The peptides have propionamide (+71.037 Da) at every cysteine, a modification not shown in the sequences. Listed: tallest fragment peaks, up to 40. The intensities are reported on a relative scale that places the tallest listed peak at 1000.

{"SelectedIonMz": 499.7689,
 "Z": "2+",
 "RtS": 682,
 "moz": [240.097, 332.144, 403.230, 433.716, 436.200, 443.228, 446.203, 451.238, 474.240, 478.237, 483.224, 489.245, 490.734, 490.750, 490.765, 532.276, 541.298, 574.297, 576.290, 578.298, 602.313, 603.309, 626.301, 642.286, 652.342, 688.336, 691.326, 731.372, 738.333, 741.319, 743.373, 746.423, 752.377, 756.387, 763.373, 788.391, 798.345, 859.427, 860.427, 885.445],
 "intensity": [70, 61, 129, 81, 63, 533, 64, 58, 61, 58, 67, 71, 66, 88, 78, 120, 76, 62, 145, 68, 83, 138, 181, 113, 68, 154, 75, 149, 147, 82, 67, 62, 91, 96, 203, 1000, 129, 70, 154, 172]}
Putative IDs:
1) LPGGAAEQAGK (99%)
PTMs: none
Precursor mass error: +4.0 ppm
Bond coverage: 6 of 10
Termini: one end was not made by the enzyme
Interpreted peaks: 403.230 [y4] | 532.276 [y5] | 603.309 [y6] | 731.372 [y8] | 788.391 [y9] | 885.445 [y10] | 443.228 [y10²⁺] | 578.298 [b7-H2O] | 490.765 [prec-H2O²⁺] | 483.224 [int PGGAAE]

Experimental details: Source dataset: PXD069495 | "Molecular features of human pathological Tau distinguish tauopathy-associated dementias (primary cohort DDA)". Species of origin: Homo sapiens. The sample: material: cerebral cortex; clinical group: Alzheimer disease; extract: sarkosyl-insoluble fraction. The protein sample was treated with trypsin for digestion. The data come from timsTOF Pro.